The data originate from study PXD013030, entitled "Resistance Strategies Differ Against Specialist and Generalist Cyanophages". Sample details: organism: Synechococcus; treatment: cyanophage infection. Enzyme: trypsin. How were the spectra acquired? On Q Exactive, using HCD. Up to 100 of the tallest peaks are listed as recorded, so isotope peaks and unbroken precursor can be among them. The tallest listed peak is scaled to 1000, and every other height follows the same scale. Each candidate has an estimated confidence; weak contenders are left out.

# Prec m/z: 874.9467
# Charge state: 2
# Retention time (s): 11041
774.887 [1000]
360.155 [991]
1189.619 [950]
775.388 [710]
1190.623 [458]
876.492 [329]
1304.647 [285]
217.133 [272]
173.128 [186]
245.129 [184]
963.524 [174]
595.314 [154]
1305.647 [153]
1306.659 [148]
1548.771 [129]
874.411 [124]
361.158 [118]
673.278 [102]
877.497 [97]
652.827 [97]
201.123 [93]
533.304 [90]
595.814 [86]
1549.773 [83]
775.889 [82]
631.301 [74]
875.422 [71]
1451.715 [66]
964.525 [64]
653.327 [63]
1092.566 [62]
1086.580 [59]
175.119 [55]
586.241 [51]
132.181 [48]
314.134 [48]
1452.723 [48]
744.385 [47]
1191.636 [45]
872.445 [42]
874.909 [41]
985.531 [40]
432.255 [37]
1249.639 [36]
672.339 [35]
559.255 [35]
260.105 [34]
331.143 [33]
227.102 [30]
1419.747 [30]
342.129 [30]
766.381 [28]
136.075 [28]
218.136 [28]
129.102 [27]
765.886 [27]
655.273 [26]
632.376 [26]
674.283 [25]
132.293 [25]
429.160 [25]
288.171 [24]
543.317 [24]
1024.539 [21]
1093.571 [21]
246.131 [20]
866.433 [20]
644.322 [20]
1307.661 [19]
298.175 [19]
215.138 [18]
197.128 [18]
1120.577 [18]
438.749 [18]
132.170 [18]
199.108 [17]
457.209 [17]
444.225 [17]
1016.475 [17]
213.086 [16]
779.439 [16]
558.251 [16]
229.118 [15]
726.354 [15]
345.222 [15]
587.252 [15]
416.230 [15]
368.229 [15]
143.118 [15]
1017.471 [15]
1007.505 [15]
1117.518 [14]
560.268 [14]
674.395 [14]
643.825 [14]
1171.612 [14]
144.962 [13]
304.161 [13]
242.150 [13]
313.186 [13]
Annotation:
175.119	y1 +R
345.222	y3 +GI
432.255	y4 +S
533.304	y5 +T
632.376	y6 +V
779.439	y7 +F
438.749	y8++ +P
963.524	y9 +S
1092.566	y10 +E
1189.619	y11 +P
595.314	y11++
1304.647	y12 +D
652.827	y12++
1451.715	y13 +F
726.354	y13++
1548.771	y14 +P
774.887	y14++
201.123	b2 +TV
298.175	b3 +P
560.268	b5 +FD
1117.518	b10
1171.612	y11-H2O
643.825	y12-H2O++
765.886	y14-H2O++
766.381	y14-NH3++
173.128	a2
866.433	parent-NH3++
197.128	int. VP
199.108	int. PE-CO
213.086	int. DP
217.133	int. PF-CO
227.102	int. PE
245.129	int. PF
314.134	int. PES
342.129	int. DPE
360.155	int. PFD
429.160	int. DPES
457.209	int. PFDP
558.251	int. PESPF
673.278	int. PFDPES
218.136	int. PF-CO iso1
246.131	int. PF iso1
361.158	int. PFD iso1
595.814	y11++ iso1
644.322	y12-H2O++ iso1
653.327	y12++ iso1
674.283	int. PFDPES iso1
775.388	y14++ iso1
775.889	y14++ iso2
964.525	y9 iso1
1093.571	y10 iso1
1190.623	y11 iso1
1191.636	y11 iso2
1305.647	y12 iso1
1306.659	y12 iso2
1307.661	y12 iso3
1452.723	y13 iso1
1549.773	y14 iso1
Peptide: TVPFDPESPFVTSGIR - possible, 50%; alternatively TVPFDPESPFVTSGLR - possible, 50%
Measured neutral mass: 1747.879 Da